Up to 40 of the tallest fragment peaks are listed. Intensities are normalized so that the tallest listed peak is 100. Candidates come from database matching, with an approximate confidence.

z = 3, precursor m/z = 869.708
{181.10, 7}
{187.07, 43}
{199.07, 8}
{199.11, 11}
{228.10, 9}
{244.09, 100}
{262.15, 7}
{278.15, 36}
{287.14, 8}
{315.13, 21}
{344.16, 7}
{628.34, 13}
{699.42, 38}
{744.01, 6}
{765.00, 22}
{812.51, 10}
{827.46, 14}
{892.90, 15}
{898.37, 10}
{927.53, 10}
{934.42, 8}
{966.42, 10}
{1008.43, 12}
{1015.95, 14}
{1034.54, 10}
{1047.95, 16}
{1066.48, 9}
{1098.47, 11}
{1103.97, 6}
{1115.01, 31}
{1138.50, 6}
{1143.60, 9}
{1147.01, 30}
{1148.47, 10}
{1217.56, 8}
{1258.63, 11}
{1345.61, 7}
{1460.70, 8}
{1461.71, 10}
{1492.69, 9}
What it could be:
* DAGAPTYM[Oxidation]YEFQYRPSFSSDMK, confident
Calculated mass: 2606.1094 Da
Matched intensity: 62%
Bond coverage: 10 of 21
From protein: Liver carboxylesterase 1 (CES1, P23141)
Location: 439-460
Species: Homo sapiens
Neutral mass: 2606.102 Da
Order not shown by the fragments: D1-A2, Y9-E10, F11-Q12, Y13-D20, M21-K22
Ion assignments:
- internal PT-H2O, 181.10
- b2, 187.07
- internal PT, 199.11
- b3, 244.09
- y2, 278.15
- a4, 287.14
- b4, 315.13
- y14 2+, 892.90
- y15-CH4SO 2+, 934.42
- y15 2+, 966.42
- y16-CH4SO 2+, 1015.95
- y16 2+, 1047.95
- y17-CH4SO 2+, 1066.48
- y17 2+, 1098.47
- y18-CH4SO 2+, 1115.01
- y18-NH3 2+, 1138.50
- y18 2+, 1147.01
- y10, 1217.56
- y12, 1492.69

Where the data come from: Organism(s): Homo sapiens. Experimental condition: time: 7 h; method: label-free. Digested with trypsin. Fragmentation mode: HCD.